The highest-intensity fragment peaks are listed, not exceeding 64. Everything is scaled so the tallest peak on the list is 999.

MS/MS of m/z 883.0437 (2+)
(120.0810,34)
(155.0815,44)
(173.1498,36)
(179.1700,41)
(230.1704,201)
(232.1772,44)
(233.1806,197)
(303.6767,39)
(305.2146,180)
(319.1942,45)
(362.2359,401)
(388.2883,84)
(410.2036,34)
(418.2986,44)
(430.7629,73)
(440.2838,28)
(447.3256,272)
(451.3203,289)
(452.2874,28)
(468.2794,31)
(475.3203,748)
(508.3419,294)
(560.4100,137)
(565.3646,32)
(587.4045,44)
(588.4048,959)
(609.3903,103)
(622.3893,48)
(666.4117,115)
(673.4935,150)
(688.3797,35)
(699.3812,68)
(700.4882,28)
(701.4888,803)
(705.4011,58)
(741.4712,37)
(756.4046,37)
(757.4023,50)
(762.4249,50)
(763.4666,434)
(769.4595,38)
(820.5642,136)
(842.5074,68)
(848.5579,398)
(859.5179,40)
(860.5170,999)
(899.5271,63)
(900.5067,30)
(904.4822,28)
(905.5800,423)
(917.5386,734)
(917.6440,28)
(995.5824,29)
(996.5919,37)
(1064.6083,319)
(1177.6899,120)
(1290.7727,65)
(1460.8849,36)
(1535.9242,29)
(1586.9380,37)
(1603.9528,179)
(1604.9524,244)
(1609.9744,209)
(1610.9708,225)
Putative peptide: [TMTpro]-GILLFGPPGTGK[TMTpro] (near certain)
Chemical formula: C71[13C]14H139N15[15N]4O20
Monoisotopic mass: 1764.0795 Da
Mass error: -3.8 ppm
Bonds covered: 11 of 11
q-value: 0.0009
Measured neutral mass: 1764.073 Da
Order not shown by the fragments: none
Ions assigned: imm F 120.08 | int GP 155.08 | cleaved tag 305.21 | b1 362.24 | int PPGTG 410.20 | y6 2+ 430.76 | a2 447.33 | y1 451.32 | b2 475.32 | y2 508.34 | a3 560.41 | b3 588.40 | y3 609.39 | y4 666.41 | a4 673.49 | b4 701.49 | y5 763.47 | a5 820.56 | y6-H2O 842.51 | b5 848.56 | y6 860.52 | y7-H2O 899.53 | y7-NH3 900.51 | b6 905.58 | y7 917.54 | y8 1064.61 | y9 1177.69 | y10 1290.77

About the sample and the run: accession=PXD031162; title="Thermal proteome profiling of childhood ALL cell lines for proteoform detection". Sample from Homo sapiens. Cells heated 3 min at 8 temperatures (41–63 °C), freeze-thaw lysis, soluble fraction digested with Lys-C/trypsin, TMTpro 16-plex labeled (two cell lines per set), HiRIEF fractionation (pI 3-10), nanoLC C18 on Q Exactive HF, DDA top5 HCD. The sample: material: cells; health: childhood B cell precursor acute lymphoblastic leukemia; extract: soluble protein after heat treatment; fraction: 56. Protein cleavage by trypsin. Peptides were fragmented with HCD and the spectra were recorded on Q Exactive HF.